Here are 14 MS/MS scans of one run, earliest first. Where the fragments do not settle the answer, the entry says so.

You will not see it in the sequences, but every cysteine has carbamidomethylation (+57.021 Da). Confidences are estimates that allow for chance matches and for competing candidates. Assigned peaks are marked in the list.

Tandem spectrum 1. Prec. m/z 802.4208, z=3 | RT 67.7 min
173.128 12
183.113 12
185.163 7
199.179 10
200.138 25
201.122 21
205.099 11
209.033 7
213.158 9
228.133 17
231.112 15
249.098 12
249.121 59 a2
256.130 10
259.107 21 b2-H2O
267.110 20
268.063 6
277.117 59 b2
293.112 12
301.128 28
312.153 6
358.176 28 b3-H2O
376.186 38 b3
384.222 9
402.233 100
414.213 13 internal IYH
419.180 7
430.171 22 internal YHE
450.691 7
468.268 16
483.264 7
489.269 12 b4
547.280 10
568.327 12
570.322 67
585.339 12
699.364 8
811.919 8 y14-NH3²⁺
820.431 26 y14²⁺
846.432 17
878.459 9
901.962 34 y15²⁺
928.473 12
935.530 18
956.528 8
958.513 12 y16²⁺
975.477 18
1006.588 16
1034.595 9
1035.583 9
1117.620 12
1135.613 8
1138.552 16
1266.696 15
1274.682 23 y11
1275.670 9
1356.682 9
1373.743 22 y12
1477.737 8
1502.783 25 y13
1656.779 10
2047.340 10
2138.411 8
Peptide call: EFVLIYHEVGDEAFRPLNKK selected as M+1 (confidence 90%)
Theoretical neutral mass: 2403.2587 Da
Explained intensity: 36%

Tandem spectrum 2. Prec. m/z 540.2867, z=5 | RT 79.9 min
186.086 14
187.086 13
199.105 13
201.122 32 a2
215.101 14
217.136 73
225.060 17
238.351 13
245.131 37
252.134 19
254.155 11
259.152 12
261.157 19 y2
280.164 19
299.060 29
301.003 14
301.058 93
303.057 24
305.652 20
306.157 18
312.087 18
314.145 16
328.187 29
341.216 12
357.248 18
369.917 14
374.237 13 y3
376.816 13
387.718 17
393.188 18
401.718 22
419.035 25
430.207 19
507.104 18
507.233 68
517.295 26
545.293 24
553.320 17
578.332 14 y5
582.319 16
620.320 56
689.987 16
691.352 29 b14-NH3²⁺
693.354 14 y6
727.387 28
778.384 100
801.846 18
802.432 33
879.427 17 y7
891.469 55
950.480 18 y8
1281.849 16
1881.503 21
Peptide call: EVSGIPRPGHIPSAIHVAWN[+0.9840]GFLNK (confidence 90%)
Theoretical neutral mass: 2696.4187 Da
Explained intensity: 12%

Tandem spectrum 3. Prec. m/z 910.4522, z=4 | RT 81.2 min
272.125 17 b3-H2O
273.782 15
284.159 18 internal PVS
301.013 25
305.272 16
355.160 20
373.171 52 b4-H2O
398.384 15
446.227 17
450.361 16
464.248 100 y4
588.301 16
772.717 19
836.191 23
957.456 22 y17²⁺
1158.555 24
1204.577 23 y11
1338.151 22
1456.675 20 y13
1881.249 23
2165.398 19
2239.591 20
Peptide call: TTSTIYTPVSGTISSINTDLKDHPEVVNSDPYGK selected as M+2 (confidence 45%); or TTSTIYTPVSGTISSIN[+0.9840]TDLKDHPEVVNSDPYGK selected as M+1 (confidence 10%)
The 1 Da shift has two readings: isotope or deamidation.

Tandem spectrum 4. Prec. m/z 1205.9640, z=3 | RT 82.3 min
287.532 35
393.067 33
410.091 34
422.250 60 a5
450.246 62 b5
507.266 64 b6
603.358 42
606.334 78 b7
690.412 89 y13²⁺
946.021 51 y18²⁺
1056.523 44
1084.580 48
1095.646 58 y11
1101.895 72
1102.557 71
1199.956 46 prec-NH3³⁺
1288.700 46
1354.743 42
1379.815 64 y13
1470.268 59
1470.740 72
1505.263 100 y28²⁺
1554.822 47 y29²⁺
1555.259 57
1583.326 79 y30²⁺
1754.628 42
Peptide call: AAAVHGVATMMTAHVLYPALDDQRPATLSPAIIGR selected as M+1 (confidence 60%)

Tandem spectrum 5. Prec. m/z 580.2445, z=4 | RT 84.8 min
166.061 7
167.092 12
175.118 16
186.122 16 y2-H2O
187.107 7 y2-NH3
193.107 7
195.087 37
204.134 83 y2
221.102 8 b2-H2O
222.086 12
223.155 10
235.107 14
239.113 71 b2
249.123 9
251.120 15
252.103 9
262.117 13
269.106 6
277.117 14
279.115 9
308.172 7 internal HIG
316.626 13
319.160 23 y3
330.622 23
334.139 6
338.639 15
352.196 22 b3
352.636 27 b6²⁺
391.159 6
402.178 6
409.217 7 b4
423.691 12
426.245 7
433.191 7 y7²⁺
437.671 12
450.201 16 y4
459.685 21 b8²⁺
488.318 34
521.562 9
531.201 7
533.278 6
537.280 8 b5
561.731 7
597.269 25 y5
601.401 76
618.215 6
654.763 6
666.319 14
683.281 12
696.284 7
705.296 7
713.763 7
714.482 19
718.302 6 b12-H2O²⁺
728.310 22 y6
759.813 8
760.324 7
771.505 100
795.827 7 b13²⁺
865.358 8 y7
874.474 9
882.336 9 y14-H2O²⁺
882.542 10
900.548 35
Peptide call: THIGQEVDFTWTHMFMDGK, carrying a calcium ion in place of two protons (+37.947 Da) at an undetermined site (confidence 90%)

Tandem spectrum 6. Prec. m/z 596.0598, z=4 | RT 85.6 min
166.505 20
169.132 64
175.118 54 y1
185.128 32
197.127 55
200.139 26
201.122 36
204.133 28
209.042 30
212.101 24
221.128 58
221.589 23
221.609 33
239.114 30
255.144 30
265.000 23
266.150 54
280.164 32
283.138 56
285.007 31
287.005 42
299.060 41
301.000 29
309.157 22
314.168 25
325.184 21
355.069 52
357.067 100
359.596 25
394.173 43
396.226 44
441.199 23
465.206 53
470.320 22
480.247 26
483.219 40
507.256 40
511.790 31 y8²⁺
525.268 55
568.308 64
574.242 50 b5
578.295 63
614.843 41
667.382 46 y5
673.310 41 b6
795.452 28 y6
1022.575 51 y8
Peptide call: FSHAMVMNLDLVNLQHEIIR selected as M+1 (confidence 90%)
Theoretical neutral mass: 2379.2191 Da
Explained intensity: 16%

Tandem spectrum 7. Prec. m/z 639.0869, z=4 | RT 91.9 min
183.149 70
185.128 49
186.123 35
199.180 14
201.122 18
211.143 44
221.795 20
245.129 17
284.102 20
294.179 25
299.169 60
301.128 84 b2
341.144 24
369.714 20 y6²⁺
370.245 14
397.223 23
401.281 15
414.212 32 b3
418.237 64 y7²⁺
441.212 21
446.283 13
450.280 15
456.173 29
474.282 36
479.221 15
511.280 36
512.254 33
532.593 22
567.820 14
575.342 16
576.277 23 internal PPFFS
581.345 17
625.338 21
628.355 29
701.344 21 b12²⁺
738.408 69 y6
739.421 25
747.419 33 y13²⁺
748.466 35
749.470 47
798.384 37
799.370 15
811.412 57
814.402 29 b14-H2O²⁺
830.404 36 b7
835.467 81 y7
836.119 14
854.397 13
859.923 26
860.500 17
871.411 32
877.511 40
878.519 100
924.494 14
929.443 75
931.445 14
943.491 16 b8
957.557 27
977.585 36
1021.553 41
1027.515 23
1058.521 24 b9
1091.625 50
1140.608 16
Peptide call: YHLTSDLLDKQSMLAPPFFSIK selected as M+2 (confidence 90%)
Theoretical neutral mass: 2550.3192 Da
Explained intensity: 26%

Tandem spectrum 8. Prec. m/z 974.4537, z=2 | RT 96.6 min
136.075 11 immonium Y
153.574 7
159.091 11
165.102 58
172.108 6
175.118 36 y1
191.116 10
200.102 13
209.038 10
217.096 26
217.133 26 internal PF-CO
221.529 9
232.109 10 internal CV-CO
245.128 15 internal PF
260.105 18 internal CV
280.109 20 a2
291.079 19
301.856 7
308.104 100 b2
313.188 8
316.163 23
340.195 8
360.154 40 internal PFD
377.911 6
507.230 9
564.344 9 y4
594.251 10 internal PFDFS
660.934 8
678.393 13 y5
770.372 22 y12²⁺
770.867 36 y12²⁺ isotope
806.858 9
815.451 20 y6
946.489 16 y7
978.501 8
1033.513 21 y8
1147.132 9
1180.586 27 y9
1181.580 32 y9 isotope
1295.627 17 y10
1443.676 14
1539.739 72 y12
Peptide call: FCVPFDFSMHNYLLR selected as M+2 (confidence 99%)
Theoretical neutral mass: 1944.9015 Da
Explained intensity: 67%

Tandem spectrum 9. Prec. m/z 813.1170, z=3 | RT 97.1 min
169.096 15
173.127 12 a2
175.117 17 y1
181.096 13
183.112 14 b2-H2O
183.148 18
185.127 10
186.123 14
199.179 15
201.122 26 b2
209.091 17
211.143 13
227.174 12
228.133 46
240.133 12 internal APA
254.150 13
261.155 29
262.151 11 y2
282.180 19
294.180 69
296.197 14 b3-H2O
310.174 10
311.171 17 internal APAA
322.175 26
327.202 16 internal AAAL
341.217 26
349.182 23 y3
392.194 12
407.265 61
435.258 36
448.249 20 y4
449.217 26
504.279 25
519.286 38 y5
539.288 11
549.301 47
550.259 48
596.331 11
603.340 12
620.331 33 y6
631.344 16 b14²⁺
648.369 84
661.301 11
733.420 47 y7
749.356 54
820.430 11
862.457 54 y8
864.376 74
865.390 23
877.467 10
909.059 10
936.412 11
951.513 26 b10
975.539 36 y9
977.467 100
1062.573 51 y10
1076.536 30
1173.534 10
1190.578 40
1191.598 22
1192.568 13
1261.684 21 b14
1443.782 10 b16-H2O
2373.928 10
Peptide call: ISIGALTHSAPAAALSLELTAVSSR selected as M+1 (confidence 99%)
Theoretical neutral mass: 2435.3384 Da
Explained intensity: 31%

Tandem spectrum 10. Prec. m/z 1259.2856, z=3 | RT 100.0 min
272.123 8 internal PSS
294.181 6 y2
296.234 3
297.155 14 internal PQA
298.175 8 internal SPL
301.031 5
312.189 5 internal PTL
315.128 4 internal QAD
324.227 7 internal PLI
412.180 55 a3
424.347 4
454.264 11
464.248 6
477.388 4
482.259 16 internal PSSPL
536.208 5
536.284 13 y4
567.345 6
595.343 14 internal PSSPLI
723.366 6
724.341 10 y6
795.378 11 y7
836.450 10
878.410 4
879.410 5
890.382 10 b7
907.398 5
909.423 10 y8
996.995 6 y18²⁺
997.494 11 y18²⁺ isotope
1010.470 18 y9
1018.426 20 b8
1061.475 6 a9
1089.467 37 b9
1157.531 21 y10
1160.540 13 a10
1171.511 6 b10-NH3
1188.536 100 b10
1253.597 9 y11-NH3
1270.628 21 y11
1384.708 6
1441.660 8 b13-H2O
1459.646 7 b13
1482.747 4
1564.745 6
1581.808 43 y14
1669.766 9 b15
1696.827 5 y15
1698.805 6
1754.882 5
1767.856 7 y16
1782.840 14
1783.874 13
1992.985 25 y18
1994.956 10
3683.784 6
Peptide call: YFEQQGHQAVPSSPLIPQADPTLLFTNAGMNQFK selected as M+1 (confidence 99%)
Theoretical neutral mass: 3773.8512 Da
Explained intensity: 80%

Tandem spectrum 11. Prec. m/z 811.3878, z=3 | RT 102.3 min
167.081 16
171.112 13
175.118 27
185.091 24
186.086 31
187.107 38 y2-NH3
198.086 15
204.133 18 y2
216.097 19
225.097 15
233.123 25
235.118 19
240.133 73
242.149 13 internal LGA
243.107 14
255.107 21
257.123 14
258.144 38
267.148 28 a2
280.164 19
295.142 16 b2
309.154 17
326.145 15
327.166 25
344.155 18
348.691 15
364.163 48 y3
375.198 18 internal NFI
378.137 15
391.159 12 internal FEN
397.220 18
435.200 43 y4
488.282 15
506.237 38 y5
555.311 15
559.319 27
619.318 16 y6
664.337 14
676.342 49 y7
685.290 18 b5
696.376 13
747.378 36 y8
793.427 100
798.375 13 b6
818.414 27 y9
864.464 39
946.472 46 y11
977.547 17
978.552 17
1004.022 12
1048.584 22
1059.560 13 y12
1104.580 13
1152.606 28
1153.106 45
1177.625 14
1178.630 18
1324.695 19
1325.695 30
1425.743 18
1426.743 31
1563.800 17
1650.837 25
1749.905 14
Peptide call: FFENFIAEQNMLGAAAGLAACGK selected as M+2 (confidence 95%)
Theoretical neutral mass: 2429.1508 Da
Explained intensity: 32%

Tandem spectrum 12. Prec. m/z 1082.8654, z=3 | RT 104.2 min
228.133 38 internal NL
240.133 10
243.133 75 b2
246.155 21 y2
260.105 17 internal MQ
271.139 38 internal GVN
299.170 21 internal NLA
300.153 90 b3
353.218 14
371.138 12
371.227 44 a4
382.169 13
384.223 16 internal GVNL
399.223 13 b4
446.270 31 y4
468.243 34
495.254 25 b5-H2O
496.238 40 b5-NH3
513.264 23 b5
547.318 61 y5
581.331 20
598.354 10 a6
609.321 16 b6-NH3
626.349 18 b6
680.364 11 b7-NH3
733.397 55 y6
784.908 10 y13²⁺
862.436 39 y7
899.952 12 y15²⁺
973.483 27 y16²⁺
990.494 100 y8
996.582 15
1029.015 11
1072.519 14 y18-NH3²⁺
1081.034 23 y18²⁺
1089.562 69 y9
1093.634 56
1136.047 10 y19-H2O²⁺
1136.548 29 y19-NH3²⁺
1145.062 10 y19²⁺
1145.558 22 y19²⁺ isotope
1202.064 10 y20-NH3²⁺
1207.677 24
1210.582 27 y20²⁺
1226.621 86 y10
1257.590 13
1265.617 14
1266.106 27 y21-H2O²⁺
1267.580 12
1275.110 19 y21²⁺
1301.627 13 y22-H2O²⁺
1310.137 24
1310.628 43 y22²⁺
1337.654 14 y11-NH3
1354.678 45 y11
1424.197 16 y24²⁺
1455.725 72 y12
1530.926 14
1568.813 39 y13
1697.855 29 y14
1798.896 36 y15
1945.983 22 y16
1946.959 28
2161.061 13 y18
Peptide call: LEGVNLAQ[+0.9840]MQSQFTELTQHVQEWTSLAR selected as M+1 (confidence 80%); or LEGVNLAQMQ[+0.9840]SQFTELTQHVQEWTSLAR selected as M+1 (confidence 5%)

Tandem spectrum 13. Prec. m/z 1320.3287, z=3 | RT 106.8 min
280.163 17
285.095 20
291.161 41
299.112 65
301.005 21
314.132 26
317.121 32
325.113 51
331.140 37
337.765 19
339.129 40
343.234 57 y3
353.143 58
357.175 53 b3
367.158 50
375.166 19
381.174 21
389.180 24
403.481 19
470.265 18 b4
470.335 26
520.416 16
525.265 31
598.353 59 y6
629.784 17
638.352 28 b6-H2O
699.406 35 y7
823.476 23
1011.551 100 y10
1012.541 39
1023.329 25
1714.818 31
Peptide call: NEILSVIAFLQQMSGEPISVSPSELEM[+15.9949]PSQTPSAPVK selected as M+2 (confidence 40%); or NEILSVIAFLQQM[+15.9949]SGEPISVSPSELEMPSQTPSAPVK selected as M+2 (confidence 20%)
The fragments leave the site open.

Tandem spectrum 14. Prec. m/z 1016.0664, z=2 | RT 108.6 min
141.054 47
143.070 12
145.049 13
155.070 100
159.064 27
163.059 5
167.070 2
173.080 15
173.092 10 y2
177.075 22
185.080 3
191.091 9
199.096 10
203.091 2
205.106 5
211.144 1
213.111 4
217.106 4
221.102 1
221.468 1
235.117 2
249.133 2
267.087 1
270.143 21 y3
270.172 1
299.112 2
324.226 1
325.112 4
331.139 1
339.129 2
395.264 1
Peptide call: ALYVGAPLLAIGTYLMLPPG selected as M+1 (confidence 25%)

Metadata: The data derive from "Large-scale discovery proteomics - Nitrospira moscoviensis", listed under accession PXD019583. The biological material was derived from Nitrospira moscoviensis. Sample details: run type: fraction series; strain: M-1; genome: NZ_CP011801.1; material: cells; medium: NOB mineral salts medium with nitrite; setting: membrane bioreactor, steady state; extract: soluble protein fraction, high pH reversed-phase fractionated; fraction: high pH fraction 8. Digest: trypsin. The instrument in this experiment was Q Exactive.